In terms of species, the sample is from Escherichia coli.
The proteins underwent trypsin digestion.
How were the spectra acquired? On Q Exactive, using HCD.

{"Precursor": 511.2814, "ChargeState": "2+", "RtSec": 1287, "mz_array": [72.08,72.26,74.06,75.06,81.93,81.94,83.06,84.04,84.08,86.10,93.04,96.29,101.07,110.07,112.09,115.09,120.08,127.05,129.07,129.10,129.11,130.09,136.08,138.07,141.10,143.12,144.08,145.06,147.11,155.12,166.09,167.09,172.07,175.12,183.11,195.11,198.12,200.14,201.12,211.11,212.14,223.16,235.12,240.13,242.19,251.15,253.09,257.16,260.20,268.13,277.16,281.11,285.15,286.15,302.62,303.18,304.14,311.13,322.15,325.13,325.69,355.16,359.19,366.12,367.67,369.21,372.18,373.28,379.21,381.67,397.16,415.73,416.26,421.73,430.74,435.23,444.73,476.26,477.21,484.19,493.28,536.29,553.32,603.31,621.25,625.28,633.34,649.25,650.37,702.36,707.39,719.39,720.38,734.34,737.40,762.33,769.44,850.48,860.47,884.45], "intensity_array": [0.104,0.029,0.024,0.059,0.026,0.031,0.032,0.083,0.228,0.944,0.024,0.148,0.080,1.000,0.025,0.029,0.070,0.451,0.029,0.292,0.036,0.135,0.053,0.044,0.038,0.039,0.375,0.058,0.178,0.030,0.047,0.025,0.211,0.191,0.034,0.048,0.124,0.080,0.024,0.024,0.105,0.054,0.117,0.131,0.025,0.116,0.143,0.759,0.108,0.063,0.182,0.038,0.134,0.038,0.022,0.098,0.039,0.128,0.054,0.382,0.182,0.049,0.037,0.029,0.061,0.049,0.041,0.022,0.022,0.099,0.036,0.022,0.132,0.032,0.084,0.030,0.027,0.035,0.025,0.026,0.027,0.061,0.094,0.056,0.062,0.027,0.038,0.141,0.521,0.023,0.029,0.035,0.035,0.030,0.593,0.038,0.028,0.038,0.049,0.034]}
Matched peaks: 175.12 = y1 +R | 303.18 = y2 +Q | 416.26 = y3 +L | 553.32 = y4 +H | 277.16 = y4^2+ | 650.37 = y5 +P | 325.69 = y5^2+ | 737.40 = y6 +S | 369.21 = y6^2+ | 172.07 = b1 +[Carbamidomethyl]-N | 285.15 = b2 +I | 372.18 = b3 +S | 719.39 = b6 +PHL | 286.15 = y2-17 | 536.29 = y4-17 | 720.38 = y6-17 | 268.13 = b2-17 | 355.16 = b3-17 | 702.36 = b6-17 | 144.08 = a1 | 257.16 = a2 | 183.11 = int(IS-18) | 201.12 = int(IS) | 223.16 = int(HL-28) | 235.12 = int(PH) | 251.15 = int(HL) | 304.14 = int(SPH-18) | 322.15 = int(SPH) | 379.21 = int(HLQ) | 435.23 = int(ISPH) | 476.26 = int(PHLQ) | 84.04 = Imm-Q-17 | 86.10 = Imm-L/I | 101.07 = Imm-Q | 110.07 = Imm-H | 112.09 = Imm-R-17
Top candidate: [Carbamidomethyl]-NISPHLQR
Est. probability: 80%